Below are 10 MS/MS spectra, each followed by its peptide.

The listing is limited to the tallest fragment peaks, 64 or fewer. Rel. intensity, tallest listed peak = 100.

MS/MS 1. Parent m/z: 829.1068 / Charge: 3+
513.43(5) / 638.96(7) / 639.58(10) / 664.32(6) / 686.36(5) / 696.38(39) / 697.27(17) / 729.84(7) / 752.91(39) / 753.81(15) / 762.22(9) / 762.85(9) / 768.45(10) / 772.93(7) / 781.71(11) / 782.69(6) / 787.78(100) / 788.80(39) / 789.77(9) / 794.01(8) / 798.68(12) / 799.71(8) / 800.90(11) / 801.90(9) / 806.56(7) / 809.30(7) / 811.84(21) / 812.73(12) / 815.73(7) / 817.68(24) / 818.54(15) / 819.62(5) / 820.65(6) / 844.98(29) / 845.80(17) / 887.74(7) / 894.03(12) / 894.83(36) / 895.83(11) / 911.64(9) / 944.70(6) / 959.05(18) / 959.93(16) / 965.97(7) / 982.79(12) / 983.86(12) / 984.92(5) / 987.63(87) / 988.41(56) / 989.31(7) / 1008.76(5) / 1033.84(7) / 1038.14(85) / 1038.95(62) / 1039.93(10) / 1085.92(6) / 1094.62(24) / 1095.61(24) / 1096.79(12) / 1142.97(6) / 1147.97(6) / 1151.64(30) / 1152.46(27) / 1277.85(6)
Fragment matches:
- y10++, 638.96
- y13++, 787.78
- y15++, 894.03
- y16+++, 639.58
- b5, 513.43
- b9, 911.64
- b11, 1095.61
- b11 iso1, 1096.79
Putative peptide: ALNLTGEVIALNPGNYTVWHFR
P(correct): 0.90
Error: +2.9 ppm
Matched intensity: 16%
Backbone bonds with an ion: 6 of 21
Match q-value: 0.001

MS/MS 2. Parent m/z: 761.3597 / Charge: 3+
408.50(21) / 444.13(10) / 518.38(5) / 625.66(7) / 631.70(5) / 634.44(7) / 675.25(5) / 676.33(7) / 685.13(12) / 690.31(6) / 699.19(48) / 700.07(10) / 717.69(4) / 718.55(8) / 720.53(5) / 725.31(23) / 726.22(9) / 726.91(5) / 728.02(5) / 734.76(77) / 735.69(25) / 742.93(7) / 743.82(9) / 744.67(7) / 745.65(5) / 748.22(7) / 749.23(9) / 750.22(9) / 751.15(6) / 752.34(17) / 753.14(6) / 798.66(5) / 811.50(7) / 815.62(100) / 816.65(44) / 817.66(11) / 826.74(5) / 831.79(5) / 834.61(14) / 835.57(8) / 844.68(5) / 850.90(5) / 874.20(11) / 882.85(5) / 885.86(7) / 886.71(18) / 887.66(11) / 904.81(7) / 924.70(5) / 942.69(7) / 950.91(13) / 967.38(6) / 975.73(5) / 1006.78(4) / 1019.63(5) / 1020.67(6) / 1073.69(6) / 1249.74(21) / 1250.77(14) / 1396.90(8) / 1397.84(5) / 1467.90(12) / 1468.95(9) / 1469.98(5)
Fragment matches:
- y4, 518.38
- y7, 815.62
- y7++, 408.50
- y8, 886.71
- y8++, 444.13
- y14++, 725.31
- y16++, 831.79
- b8, 834.61
- b10, 1006.78
- b13, 1249.74
- b13++, 625.66
- b14, 1396.90
- b14++, 699.19
- b15, 1467.90
- b15++, 734.76
- b17++, 826.74
- y7-NH3, 798.66
- y10-NH3, 1073.69
- b18-H2O++, 874.20
- y7 iso1, 816.65
- b8 iso1, 835.57
- y8 iso1, 887.66
- b13 iso1, 1250.77
- b14 iso1, 1397.84
- b15 iso1, 1468.95
Putative peptide: YGLDATNVGDEGGFAPSIQENK
P(correct): 0.90
Error: +3.2 ppm
Matched intensity: 63%
Backbone bonds with an ion: 8 of 21
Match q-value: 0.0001

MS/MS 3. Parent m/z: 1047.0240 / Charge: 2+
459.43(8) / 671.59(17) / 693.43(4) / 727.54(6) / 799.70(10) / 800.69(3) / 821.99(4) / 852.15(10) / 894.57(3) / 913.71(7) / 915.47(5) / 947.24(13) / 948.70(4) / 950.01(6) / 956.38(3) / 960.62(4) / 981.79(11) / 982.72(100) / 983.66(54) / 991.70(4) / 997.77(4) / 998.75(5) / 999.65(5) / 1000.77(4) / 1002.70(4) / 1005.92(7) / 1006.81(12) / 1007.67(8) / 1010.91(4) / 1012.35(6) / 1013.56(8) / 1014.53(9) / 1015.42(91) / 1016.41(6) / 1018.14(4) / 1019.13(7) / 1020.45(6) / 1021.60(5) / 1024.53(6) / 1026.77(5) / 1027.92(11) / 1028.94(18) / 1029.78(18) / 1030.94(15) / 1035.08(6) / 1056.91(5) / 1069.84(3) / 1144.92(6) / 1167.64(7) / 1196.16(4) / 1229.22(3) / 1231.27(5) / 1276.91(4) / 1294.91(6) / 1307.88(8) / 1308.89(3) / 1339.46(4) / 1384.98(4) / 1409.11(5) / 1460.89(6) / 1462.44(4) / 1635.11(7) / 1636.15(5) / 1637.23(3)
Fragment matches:
- y4, 459.43
- y6, 671.59
- y7, 799.70
- y10, 1144.92
- y11, 1307.88
- y17++, 947.24
- b12, 1294.91
- b15, 1635.11
- b12-H2O, 1276.91
- y7 iso1, 800.69
- y11 iso1, 1308.89
- b15 iso1, 1636.15
Putative peptide: AEGGLEQTYVM[Oxidation]VKPDGVQR
P(correct): 0.90
Error: +3.6 ppm
Matched intensity: 14%
Backbone bonds with an ion: 6 of 18
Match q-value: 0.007
From protein: Nucleoside diphosphate kinase (NDPK2-2, D8S2E3)
Position in protein: 69-87

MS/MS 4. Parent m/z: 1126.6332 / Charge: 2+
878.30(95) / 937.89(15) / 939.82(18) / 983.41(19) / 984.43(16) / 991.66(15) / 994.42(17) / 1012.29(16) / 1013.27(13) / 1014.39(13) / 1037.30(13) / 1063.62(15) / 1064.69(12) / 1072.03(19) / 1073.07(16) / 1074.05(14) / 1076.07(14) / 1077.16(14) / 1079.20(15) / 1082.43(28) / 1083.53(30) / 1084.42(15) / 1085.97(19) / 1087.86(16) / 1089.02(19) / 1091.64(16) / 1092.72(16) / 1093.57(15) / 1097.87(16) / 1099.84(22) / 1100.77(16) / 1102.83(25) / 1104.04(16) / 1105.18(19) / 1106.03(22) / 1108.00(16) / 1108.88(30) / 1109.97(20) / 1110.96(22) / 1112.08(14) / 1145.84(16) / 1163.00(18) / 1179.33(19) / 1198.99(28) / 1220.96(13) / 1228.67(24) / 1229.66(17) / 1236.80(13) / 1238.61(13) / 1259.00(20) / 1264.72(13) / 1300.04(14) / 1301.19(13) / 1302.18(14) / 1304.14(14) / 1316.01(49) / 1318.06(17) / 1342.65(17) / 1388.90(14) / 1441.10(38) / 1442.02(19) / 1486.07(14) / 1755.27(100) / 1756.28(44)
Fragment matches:
- y12, 1259.00
- y13, 1316.01
- y15, 1486.07
- y18, 1755.27
- y18++, 878.30
- b10, 937.89
- b14, 1304.14
- y18 iso1, 1756.28
Putative peptide: AVTLIPGDGIGPLVTGAVVEVM[Oxidation]K
P(correct): 0.90
Error: +0.9 ppm
Matched intensity: 26%
Backbone bonds with an ion: 5 of 22
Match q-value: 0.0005

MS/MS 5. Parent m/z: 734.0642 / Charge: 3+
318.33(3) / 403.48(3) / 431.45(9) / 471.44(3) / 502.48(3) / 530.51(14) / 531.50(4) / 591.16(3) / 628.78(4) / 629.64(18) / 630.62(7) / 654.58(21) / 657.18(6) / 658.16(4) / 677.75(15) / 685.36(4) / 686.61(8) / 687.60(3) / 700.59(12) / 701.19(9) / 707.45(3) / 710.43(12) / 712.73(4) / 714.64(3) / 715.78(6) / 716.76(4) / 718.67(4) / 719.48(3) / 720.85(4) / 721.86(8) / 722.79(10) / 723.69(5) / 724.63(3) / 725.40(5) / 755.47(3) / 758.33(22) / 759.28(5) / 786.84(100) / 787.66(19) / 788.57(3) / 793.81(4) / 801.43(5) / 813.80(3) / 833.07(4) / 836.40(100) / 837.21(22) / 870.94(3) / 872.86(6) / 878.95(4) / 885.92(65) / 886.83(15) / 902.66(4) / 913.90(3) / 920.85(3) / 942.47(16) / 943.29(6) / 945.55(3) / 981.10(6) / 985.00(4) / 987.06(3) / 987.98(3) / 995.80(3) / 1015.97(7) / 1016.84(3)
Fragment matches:
- y13++, 700.59
- y14++, 758.33
- y15++, 786.84
- y16++, 836.40
- y17++, 885.92
- y18++, 942.47
- y19+++, 677.75
- b3, 318.33
- b4, 431.45
- b5, 530.51
- b6, 629.64
- b7, 686.61
- b5 iso1, 531.50
- b6 iso1, 630.62
- b7 iso1, 687.60
Putative peptide: VAFLVVGDPFGATTHSDLVVR
P(correct): 0.90
Error: +0.9 ppm
Matched intensity: 59%
Backbone bonds with an ion: 7 of 20
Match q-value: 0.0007

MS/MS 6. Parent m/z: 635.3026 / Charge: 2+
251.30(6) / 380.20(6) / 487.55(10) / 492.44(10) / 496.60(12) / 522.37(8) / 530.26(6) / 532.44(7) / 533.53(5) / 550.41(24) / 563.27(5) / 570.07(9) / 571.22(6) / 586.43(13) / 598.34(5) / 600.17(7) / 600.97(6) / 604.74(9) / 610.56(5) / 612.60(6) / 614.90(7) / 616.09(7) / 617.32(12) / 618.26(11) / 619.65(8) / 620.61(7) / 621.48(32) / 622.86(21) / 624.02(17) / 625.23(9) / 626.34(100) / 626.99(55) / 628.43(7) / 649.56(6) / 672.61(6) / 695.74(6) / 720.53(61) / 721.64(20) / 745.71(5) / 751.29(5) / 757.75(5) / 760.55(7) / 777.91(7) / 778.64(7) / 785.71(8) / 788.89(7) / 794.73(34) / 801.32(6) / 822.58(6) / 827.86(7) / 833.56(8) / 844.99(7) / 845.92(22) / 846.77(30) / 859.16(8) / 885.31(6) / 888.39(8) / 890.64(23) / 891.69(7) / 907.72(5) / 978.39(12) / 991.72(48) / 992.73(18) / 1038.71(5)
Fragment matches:
- y4, 492.44
- y5, 621.48
- y6, 720.53
- y7, 833.56
- y8, 890.64
- y9, 991.72
- y9++, 496.60
- y10++, 570.07
- b3, 380.20
- b5, 550.41
- b6, 649.56
- b7, 778.64
- b8, 907.72
- b9, 1038.71
- y9-H2O++, 487.55
- b5-H2O, 532.44
- b7-H2O, 760.55
- a2, 251.30
- precursor-H2O++, 626.34
- y6 iso1, 721.64
- y8 iso1, 891.69
- y9 iso1, 992.73
Putative peptide: MFTGIVEEMGR
P(correct): 0.99
Error: +1.0 ppm
Matched intensity: 50%
Backbone bonds with an ion: 9 of 10
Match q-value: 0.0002

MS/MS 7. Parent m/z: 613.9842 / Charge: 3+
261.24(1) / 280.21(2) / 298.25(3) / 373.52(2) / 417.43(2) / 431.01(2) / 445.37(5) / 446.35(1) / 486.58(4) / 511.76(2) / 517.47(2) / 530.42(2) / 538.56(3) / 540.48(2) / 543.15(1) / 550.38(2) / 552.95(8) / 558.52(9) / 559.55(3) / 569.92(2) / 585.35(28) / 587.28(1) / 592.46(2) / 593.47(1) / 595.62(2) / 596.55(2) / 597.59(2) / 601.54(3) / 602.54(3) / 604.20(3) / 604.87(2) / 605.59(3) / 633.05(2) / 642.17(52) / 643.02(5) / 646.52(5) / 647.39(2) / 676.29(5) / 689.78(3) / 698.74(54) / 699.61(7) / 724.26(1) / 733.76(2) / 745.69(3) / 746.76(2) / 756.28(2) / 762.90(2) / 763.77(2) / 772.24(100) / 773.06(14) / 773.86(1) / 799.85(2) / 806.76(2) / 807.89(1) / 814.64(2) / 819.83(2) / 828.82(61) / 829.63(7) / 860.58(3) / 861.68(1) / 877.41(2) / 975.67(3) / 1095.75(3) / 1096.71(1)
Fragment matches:
- y5, 646.52
- y6, 745.69
- y7, 860.58
- y8, 975.67
- y9++, 569.92
- y11++, 642.17
- y12++, 698.74
- y13++, 772.24
- y14++, 828.82
- y14+++, 552.95
- y15+++, 585.35
- b3, 298.25
- b4, 445.37
- b5, 558.52
- b10, 1095.75
- a4, 417.43
- b4 iso1, 446.35
- b5 iso1, 559.55
- y5 iso1, 647.39
- y6 iso1, 746.76
- y7 iso1, 861.68
- b10 iso1, 1096.71
Putative peptide: SPIFLGSYDDVEEIKK
P(correct): 0.99
Error: +0.3 ppm
Matched intensity: 76%
Backbone bonds with an ion: 10 of 15
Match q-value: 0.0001

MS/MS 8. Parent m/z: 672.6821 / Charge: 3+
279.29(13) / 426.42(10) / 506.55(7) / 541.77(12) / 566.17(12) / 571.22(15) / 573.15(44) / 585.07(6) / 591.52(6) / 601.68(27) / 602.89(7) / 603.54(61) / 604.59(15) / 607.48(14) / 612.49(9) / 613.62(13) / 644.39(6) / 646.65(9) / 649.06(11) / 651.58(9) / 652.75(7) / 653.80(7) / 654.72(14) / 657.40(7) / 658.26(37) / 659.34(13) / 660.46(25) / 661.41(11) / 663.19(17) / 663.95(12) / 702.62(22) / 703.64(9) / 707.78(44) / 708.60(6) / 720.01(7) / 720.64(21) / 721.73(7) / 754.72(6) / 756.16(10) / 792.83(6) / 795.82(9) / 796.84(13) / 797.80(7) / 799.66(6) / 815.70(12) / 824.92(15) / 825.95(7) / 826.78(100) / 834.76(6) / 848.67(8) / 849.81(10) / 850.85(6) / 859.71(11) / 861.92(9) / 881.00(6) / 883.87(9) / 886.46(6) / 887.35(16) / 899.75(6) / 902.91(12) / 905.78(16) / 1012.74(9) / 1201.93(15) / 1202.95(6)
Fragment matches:
- y4, 506.55
- y5, 607.48
- y6, 720.64
- y8, 848.67
- y9, 905.78
- y18++, 887.35
- b7, 612.49
- b11, 1012.74
- b13++, 585.07
- b14++, 613.62
- b15++, 649.06
- b17++, 756.16
- y6-H2O, 702.62
- b18-H2O++, 796.84
- y6-H2O iso1, 703.64
- y6 iso1, 721.73
Putative peptide: AGDPVTADDLGVGGALTVLM[Oxidation]K
P(correct): 0.90
Error: -0.0 ppm
Matched intensity: 21%
Backbone bonds with an ion: 9 of 20
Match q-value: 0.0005

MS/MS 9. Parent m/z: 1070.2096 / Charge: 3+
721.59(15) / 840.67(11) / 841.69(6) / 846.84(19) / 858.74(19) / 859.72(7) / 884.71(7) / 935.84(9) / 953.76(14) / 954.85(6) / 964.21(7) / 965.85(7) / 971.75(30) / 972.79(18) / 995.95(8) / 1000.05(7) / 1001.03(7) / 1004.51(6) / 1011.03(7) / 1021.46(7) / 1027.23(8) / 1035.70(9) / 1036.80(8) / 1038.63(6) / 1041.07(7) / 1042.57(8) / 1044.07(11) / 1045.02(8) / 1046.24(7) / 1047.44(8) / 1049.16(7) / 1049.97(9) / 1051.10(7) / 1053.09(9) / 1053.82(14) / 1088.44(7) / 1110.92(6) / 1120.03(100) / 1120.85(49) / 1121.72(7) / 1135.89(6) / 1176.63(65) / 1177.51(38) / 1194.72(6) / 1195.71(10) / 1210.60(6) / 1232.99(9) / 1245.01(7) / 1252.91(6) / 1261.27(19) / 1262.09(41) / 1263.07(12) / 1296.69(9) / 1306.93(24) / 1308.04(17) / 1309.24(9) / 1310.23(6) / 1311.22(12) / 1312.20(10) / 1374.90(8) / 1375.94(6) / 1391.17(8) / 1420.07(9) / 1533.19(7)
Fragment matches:
- y7, 721.59
- y8, 884.71
- y12, 1374.90
- y19++, 1035.70
- y21++, 1120.03
- y23++, 1232.99
- y24++, 1261.27
- b9, 858.74
- b10, 971.75
- b24++, 1245.01
- b9-H2O, 840.67
- b10-H2O, 953.76
- b9-H2O iso1, 841.69
- b10-H2O iso1, 954.85
- b10 iso1, 972.79
- y12 iso1, 1375.94
Putative peptide: TSELSAVGLLPAALQGINVDDM[Oxidation]LYGAALM[Oxidation]DK
P(correct): 0.90
Error: +0.8 ppm
Matched intensity: 33%
Backbone bonds with an ion: 8 of 30
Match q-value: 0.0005

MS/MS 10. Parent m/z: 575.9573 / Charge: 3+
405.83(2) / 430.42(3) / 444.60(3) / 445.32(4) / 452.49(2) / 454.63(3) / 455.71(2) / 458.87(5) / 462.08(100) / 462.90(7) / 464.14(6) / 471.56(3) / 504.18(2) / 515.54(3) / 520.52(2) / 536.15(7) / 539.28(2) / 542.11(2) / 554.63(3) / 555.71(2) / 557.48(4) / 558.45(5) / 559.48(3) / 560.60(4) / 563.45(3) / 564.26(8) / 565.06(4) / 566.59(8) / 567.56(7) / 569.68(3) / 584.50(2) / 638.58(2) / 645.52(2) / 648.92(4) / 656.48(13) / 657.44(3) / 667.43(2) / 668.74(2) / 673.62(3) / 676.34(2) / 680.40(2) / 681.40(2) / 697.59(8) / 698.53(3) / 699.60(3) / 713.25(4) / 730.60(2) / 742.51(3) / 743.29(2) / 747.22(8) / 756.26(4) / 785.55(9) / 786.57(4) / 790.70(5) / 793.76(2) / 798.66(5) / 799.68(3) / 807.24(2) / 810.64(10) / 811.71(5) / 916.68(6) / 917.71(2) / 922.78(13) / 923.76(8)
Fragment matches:
- y4, 452.49
- y6, 656.48
- y7, 785.55
- y8++, 458.87
- b4, 430.42
- b7, 697.59
- b8, 810.64
- b11++, 564.26
- b9-H2O++, 462.08
- y6 iso1, 657.44
- b7 iso1, 698.53
- y7 iso1, 786.57
- b8 iso1, 811.71
Putative peptide: TNLTPVALMEGM[Oxidation]AFSK
P(correct): 0.99
Error: +1.4 ppm
Matched intensity: 48%
Backbone bonds with an ion: 7 of 15
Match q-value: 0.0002

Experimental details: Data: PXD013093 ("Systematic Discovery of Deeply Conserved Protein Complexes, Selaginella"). The sample was obtained from Selaginella moellendorffii. Native extract in Tris/NaCl/NP40 buffer; SEC or triple-column ion exchange (PolyWax, PolyWax, PolyCAT) HPLC fractionation; SP3 or ultrafiltration buffer exchange, reduction/alkylation, trypsin digest, C18 desalting; 75 min data-dependent LC-MS/MS on Orbitrap Fusion/Lumos. Enzyme used for proteolysis: trypsin. Run on Orbitrap Fusion Lumos. Fragment m/z values are accurate only to about 0.5.